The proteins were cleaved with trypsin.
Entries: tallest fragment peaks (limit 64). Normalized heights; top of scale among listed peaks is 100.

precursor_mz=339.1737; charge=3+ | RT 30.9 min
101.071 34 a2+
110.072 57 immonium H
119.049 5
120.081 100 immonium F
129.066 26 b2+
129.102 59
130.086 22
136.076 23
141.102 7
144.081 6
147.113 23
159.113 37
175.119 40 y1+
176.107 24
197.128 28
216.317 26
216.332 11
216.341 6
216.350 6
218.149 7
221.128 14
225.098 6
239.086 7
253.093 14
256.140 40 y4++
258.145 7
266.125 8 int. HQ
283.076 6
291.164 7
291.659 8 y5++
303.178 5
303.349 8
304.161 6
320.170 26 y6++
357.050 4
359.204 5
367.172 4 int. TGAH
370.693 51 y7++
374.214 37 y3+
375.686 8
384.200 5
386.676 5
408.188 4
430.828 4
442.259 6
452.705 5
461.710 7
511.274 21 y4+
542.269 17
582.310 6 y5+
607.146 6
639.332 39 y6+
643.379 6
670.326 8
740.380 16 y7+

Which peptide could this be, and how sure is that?
  GAFTGAHQAR [0.99]